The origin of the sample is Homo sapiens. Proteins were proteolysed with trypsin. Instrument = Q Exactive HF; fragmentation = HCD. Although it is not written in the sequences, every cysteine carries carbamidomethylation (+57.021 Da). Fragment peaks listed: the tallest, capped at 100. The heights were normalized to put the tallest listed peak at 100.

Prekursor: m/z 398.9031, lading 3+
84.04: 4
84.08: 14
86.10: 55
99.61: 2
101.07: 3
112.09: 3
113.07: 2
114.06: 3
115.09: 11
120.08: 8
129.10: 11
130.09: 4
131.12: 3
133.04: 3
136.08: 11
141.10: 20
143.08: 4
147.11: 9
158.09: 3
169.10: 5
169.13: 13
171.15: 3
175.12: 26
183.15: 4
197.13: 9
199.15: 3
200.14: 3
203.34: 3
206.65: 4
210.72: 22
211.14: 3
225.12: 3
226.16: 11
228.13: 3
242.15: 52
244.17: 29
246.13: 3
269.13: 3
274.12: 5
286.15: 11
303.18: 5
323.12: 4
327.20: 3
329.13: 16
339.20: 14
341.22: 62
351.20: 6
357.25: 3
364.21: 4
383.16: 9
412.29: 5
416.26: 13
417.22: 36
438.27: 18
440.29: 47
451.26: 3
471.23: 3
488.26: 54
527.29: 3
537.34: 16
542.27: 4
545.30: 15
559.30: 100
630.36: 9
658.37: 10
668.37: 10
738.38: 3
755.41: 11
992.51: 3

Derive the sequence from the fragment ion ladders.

The 3+ precursor ion, m/z 398.9031, has neutral mass 1193.687 Da.

y series, read from the C-terminus, starting from water plus a proton (19.018):
y1 175.12: +156.10 = R
y2 303.18: +128.06 = Q
y3 417.22: +114.04 = N
y4 488.26: +71.04 = A
y5 559.30: +71.04 = A
y6 658.37: +99.07 = V
y7 755.41: +97.04 = P
From the last y ion to the whole peptide (MH+): 439.28 = a gap of unknown composition

b ions in order from the N-terminus, measured from a proton (1.007):
b2 242.15: +241.14 = perhaps L/I + Q (order unknown)
b3 341.22: +99.07 = V
b4 440.29: +99.07 = V
b5 537.34: +97.05 = P

Sequence with mass gaps: {241.14}VVPVAANQR.

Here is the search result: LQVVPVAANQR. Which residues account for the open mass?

241.14 = LQ (calculated 241.143)
The peptide's calculated mass is 1193.688 Da.

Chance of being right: 99%
Matched peaks:
m/z 175.12: y1
m/z 303.18: y2
m/z 417.22: y3
m/z 488.26: y4
m/z 559.30: y5
m/z 658.37: y6
m/z 755.41: y7
m/z 242.15: b2
m/z 341.22: b3
m/z 440.29: b4
m/z 537.34: b5
m/z 158.09: y1-NH3
m/z 286.15: y2-NH3
m/z 471.23: y4-NH3
m/z 542.27: y5-NH3
m/z 225.12: b2-NH3
m/z 412.29: a4
m/z 115.09: internal AA-CO
m/z 143.08: internal AA
m/z 169.13: internal VP-CO
m/z 171.15: internal VV-CO
m/z 197.13: internal VP
m/z 199.15: internal VV
m/z 200.14: internal QV-CO
m/z 228.13: internal QV
m/z 327.20: internal QVV
m/z 339.20: internal PVAA
m/z 84.04: immonium Q-NH3
m/z 86.10: immonium L/I
m/z 101.07: immonium Q
m/z 112.09: immonium R-NH3